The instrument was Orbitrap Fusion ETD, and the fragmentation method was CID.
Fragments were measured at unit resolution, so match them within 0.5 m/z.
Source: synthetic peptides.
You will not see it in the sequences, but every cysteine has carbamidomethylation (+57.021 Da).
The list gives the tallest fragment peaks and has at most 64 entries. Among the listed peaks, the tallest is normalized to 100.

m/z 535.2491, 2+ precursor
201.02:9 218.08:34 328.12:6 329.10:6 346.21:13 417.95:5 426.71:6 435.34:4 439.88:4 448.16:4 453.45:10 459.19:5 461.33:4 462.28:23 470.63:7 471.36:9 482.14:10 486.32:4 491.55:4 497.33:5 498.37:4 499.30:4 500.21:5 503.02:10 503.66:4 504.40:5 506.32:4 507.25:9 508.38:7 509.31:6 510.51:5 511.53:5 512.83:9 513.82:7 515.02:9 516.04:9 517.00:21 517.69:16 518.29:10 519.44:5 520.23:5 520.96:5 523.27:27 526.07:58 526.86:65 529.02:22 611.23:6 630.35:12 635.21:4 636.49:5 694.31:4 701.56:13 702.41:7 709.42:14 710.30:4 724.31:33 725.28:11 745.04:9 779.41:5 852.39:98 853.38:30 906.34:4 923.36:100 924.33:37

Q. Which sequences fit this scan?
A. SGEAHELQAQ
Estimated confidence: 99%

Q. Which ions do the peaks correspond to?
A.
y2-17 201.02
y2 218.08
y3 346.21
y4 459.19
b9^2 462.28
b5 482.14
p-18^2 526.07
b6 611.23
b7 724.31
y7-17 779.41
b8 852.39
b8+i 853.38
b9-17 906.34
b9 923.36
b9+i 924.33

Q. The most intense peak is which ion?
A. Assignment for m/z 923.36: b9, i.e. the first 9 residues (SGEAHELQA), charge 1+.